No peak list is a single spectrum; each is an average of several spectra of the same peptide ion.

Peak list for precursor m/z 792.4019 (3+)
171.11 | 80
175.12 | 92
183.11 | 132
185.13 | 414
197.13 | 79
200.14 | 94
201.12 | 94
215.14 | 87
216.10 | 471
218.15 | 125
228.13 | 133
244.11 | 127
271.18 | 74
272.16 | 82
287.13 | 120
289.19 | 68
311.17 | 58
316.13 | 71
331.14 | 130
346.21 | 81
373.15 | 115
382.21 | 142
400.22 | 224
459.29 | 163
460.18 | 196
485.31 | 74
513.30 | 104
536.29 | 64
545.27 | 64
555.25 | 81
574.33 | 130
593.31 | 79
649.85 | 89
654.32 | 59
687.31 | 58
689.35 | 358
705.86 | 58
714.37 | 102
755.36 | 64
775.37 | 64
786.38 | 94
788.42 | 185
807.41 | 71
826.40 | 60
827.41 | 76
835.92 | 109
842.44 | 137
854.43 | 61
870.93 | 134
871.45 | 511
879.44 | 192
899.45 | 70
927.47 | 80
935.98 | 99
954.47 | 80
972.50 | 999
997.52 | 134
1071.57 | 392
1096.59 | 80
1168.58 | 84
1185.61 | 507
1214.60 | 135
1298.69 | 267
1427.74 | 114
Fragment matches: 218.15: y2 +AK, 346.21: y3 +Q, 459.29: y4 +L, 574.33: y5 +D, 689.35: y6 +D, 788.42: y7 +V, 185.13: b2 +LA, 272.16: b3 +S, 400.22: b4 +Q, 513.30: b5 +L, 200.14: y2-H2O, 201.12: y2-NH3, 382.21: b4-H2O, 954.47: b9-H2O, 485.31: a5, 287.13: int(ASQ), 331.14: int(SGW), 373.15: int(GWE), 460.18: int(SGWE)
Ranking:
#1 LASQLSGWELNVMT[Carbamidomethyl]VDDLQAK | 99%
Mods: carbamidomethylation on T14 | Molecular formula: C103H167N27O35S | Intensity explained: 30% | Cleavages seen: 10 of 20 | Protein's organism: Escherichia coli | Order not shown by the fragments: L1-A2, S6-T14, A20-K21

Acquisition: Species sampled: Escherichia coli. How were the ions fragmented? By HCD.